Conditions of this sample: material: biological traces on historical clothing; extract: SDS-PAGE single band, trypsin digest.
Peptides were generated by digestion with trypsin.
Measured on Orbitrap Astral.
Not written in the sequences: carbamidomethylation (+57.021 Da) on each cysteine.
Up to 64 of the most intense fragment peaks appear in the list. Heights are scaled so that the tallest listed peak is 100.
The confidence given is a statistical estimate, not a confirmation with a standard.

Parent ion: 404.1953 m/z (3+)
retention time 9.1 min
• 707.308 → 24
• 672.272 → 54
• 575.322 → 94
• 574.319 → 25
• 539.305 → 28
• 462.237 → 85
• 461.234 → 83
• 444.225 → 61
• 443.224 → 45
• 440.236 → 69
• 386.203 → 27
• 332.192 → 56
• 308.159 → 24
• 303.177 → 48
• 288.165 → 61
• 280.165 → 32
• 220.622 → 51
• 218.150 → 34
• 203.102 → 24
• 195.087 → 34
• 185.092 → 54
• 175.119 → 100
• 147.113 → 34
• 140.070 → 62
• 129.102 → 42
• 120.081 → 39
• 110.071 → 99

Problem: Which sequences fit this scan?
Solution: HGTFNDVHQR - near certain, 99%

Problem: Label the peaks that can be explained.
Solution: {"110.071": "immonium H", "120.081": "immonium F", "175.119": "y1", "195.087": "b2", "220.622": "y3^2", "303.177": "y2", "440.236": "y3", "539.305": "y4", "672.272": "b6"}

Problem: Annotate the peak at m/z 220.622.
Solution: m/z 220.622 represents y3^2, namely the last 3 residues (HQR), charge 2+.

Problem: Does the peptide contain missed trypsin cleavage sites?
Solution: Missed sites: 0.